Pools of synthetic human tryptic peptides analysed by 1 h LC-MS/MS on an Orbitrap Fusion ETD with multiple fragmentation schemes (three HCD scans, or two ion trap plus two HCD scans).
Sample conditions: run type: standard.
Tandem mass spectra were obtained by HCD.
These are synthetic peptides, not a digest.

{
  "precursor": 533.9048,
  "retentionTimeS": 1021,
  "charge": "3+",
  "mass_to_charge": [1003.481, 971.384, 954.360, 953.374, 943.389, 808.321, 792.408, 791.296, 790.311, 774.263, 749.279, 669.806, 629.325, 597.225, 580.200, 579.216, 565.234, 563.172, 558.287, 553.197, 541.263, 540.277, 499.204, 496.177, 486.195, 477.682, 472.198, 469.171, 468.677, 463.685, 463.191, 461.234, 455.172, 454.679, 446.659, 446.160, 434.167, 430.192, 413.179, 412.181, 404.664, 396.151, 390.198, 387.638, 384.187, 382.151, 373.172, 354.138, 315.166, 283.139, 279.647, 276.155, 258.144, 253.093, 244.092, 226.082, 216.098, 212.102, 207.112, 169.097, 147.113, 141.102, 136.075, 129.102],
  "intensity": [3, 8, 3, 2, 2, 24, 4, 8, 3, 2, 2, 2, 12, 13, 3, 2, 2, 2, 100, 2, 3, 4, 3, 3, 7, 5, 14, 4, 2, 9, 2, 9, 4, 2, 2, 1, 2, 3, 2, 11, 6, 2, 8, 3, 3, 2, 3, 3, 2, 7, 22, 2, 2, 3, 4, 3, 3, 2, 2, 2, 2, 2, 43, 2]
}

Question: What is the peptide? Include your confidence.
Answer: NEDHTPNYAPANEK 99%

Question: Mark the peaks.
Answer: 558.29: y5, 136.08: Y immonium, 808.32: b7, 279.65: y5^2, 597.23: b5, 629.33: y6, 412.18: internal PANE, 461.23: y4, 390.20: y3, 971.38: b8, 791.30: b7-NH3, 486.20: b8^2, 283.14: internal PAN, 404.66: b7^2, 477.68: b8-NH3^2, 244.09: b2, 540.28: y5-H2O, 541.26: y5-NH3, 954.36: b8-NH3, 216.10: a2, 1003.48: y9, 496.18: b4, 373.17: y3-NH3, 580.20: b5-NH3, 354.14: internal DHT, 226.08: b2-H2O, 253.09: internal DH, 790.31: b7-H2O, 169.10: internal AP, 396.15: b7-NH3^2, 147.11: y1, 276.16: y2, 212.10: internal PN, 579.22: b5-H2O, 943.39: a8, 315.17: y6^2, 129.10: y1-H2O, 953.37: b8-H2O, 258.14: y2-H2O, 141.10: internal AP-CO, 669.81: y12-H2O^2

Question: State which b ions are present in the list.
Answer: b2, b4, b5, b7 and b8.

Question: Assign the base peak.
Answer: For m/z 558.287, the assignment is y5: the last 5 residues (PANEK), charge 1+.